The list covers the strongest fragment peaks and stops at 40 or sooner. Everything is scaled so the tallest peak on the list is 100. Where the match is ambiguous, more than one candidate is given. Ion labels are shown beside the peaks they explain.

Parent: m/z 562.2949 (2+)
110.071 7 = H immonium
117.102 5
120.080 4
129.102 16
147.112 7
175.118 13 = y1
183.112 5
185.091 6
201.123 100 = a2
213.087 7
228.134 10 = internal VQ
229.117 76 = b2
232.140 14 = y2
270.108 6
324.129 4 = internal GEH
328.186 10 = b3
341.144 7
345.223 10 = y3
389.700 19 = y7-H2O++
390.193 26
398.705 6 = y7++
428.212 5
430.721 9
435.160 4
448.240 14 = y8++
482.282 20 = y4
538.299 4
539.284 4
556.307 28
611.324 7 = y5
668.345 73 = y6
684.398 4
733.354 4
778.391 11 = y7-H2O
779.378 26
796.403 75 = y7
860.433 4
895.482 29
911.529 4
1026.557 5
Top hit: DLVQGEHLGR
Probability correct: 0.99
Theoretical neutral mass: 1122.5782 Da; Share of listed intensity explained: 68%; Backbone bonds with an ion: 8 of 9; Protein match: Tyrosine-protein kinase JAK1 (JAK1, P23458); Precursor neutral mass: 1122.575 Da

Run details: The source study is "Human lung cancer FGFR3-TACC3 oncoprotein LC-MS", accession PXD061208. This sample is of Homo sapiens origin. Digestion: trypsin. The peptide ions were fragmented by HCD; the mass spectrometer was Orbitrap Exploris 480.